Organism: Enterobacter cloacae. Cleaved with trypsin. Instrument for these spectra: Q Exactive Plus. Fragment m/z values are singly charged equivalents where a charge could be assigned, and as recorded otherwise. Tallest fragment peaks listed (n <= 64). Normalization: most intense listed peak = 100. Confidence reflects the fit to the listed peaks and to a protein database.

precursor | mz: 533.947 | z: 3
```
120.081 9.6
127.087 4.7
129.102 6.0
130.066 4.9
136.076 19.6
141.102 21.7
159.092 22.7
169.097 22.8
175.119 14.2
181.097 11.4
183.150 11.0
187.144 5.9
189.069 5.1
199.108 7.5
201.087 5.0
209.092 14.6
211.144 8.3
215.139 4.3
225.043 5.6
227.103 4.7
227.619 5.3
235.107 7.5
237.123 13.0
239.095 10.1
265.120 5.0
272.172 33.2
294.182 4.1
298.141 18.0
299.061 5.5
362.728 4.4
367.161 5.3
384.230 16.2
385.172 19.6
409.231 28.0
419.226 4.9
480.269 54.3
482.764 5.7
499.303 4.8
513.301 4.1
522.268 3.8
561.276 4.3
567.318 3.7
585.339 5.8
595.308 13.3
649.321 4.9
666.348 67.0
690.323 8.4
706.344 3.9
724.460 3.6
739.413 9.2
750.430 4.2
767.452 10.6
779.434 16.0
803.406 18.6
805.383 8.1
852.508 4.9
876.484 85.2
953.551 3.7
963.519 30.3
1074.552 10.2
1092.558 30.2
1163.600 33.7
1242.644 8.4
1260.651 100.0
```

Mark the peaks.
175.119 y1 +R | 272.172 y2 +P | 409.231 y3 +H | 480.269 y4 +A | 666.348 y5 +W | 779.434 y6 +L | 876.484 y7 +P | 963.519 y8 +S | 1092.558 y9 +E | 1163.600 y10 +A | 1260.651 y11 +P | 227.103 b2 +EP | 649.321 y5-17 | 1074.552 y9-18 | 1242.644 y11-18 | 209.092 b2-18 | 419.226 b4-18 | 706.344 b7-18 | 199.108 a2 | 141.102 internal PA-28 | 169.097 internal PA | 183.150 internal PL-28 | 201.087 internal AE | 211.144 internal PL | 298.141 internal PAE | 385.172 internal PAES | 595.308 internal PLPAES | 159.092 immonium W

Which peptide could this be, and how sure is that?
EPLPAESPLWAHPR (secure)

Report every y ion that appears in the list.
y1, y2, y3, y4, y5, y6, y7, y8, y9, y10 and y11.

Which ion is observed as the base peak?
mz=1260.651; ion=y11; description=the last 11 residues (PAESPLWAHPR), charge 1+